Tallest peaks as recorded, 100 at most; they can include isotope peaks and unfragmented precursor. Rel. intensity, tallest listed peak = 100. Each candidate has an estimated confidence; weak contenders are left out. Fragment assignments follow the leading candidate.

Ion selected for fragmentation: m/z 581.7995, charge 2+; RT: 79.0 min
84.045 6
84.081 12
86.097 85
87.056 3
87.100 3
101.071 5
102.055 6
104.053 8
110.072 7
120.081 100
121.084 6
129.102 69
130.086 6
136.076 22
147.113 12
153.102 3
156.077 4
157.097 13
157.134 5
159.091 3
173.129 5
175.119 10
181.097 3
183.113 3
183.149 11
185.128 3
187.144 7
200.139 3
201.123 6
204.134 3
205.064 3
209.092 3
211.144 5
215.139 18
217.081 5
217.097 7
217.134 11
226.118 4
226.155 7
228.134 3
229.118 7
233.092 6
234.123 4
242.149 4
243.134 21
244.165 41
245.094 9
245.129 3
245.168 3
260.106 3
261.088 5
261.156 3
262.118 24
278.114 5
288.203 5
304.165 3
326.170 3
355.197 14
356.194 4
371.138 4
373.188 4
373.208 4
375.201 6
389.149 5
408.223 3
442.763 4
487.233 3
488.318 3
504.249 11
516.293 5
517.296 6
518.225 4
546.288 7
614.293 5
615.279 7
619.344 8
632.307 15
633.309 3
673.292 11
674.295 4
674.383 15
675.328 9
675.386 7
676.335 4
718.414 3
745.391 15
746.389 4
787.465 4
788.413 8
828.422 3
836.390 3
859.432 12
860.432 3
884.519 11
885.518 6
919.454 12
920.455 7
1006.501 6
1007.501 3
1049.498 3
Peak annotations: 84.045 immonium E-H2O, 84.081 immonium K-NH3, 86.097 immonium L/I, 87.056 immonium N, 87.100 immonium L/I iso1, 101.071 immonium Q, 102.055 immonium E, 104.053 immonium M, 120.081 immonium F, 121.084 immonium F iso1, 129.102 a2, 130.086 y1-NH3, 147.113 y1, 157.097 b2, 200.139 internal NI-CO, 226.155 y2-H2O, 228.134 internal NI, 234.123 internal FN-CO, 242.149 internal IQ, 244.165 y2, 245.168 y2 iso1, 260.106 internal QM, 261.088 internal ME, 262.118 internal FN, 304.165 b3, 355.197 y3-H2O, 356.194 internal NIQ, 371.138 internal QME-H2O, 373.188 internal IQM, 373.208 y3, 375.201 internal FNI, 389.149 internal QME, 487.233 internal NIQM, 504.249 y4, 614.293 y5-H2O, 615.279 y5-NH3, 632.307 y5, 633.309 y5 iso1, 745.391 y6, 746.389 y6 iso1, 859.432 y7, 860.432 y7 iso1, 1006.501 y8, 1007.501 y8 iso1
Candidate: GVFNIQMEPK (prob. 0.99)
PTMs: none
Calculated monoisotopic mass: 1161.5852 Da
Precursor error: -0.7 ppm
Protein: Eukaryotic translation initiation factor 2 subunit 1 (eif2s1b, A0A8C4IF41)
Species: Dicentrarchus labrax
Order taken from the database: G1-V2
Probable second peptide in the scan: YNPIGESILR, 2+, precursor 581.32. Ions: 175.119 y1, 278.114 b2, 288.203 y2, 488.318 y4, 674.383 y6, 787.465 y7, 884.519 y8

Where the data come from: The sample was prepared from Dicentrarchus labrax. Proteolysis was carried out with trypsin. Instrument = Q Exactive.